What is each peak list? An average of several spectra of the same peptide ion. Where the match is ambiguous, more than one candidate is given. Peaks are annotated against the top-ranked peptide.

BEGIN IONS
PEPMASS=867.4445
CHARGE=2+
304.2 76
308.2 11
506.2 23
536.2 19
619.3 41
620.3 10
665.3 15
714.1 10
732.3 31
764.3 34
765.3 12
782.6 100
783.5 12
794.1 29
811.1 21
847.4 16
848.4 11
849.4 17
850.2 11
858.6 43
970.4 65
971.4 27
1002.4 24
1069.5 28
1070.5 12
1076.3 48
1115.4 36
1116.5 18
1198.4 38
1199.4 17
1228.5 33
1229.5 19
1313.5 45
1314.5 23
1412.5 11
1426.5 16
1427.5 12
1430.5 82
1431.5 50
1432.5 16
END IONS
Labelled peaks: y2 = 304.2; b3 = 308.2; y4 = 506.2; b5 = 536.2; y5 = 619.3; y5 isotope = 620.3; b6 = 665.3; y12^2+ or y6-H2O = 714.1; y6 = 732.3; b7 = 764.3; b7 isotope = 765.3; y13^2+ = 782.6; y14^2+ = 811.1; b8-H2O = 847.4; parent-H2O^2+ = 858.6; y8 = 970.4; y8 isotope = 971.4; b9 = 1002.4; y9 = 1069.5; y9 isotope = 1070.5; b10 = 1115.4; b10 isotope = 1116.5; y10 = 1198.4; y10 isotope = 1199.4; b11 = 1228.5; b11 isotope = 1229.5; y11 = 1313.5; y11 isotope = 1314.5; b13-H2O = 1412.5; y12 = 1426.5; y12 isotope = 1427.5; b13 = 1430.5; b13 isotope = 1431.5
Candidates:
#1 IGHLDEVTHIISDER: 0.99
PTMs: none | Elemental formula: C74H120N22O26 | Calculated monoisotopic mass: 1732.8744 Da | Intensity explained: 88% | Order not fixed by the main ion series: T8-H9, S12-D13, E14-R15

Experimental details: Sample source (organism): Escherichia coli. Note that fragmentation was by CID. MS2 resolution: low (0.5 m/z tolerance).